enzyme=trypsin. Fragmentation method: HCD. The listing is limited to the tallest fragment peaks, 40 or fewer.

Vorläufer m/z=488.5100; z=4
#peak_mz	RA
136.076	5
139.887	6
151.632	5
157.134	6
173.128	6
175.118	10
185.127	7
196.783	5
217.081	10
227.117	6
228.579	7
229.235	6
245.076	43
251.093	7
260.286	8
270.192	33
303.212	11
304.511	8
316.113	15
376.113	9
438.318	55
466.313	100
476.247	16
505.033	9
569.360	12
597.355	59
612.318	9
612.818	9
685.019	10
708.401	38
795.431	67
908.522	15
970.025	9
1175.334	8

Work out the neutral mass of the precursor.
1950.011 Da, which is the difference m/z − 1.00728 multiplied by 4.

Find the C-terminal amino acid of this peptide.
It is arginine (R).

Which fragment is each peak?
Y immonium: 136.076
internal-AL-CO: 157.134
y1+: 175.118
internal-AL: 185.127
internal-DE-CO: 217.081
internal-DE: 245.076
b2+: 270.192
y2+: 303.212
internal-DEA: 316.113
internal-MDE: 376.113
a4+: 438.318
b4+: 466.313
a5+: 569.360
b5+: 597.355
y10++: 612.318
y10++ iso1: 612.818
y5+: 708.401
y6+: 795.431
y7+: 908.522

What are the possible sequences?
RLPVMMDEALSYLEKR
P(correct): 99%

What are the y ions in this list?
y1, y2, y5, y6, y7 and y10.

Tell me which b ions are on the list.
b2, b4 and b5.

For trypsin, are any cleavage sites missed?
Missed cleavages: 2; C-terminal to R1 and K15.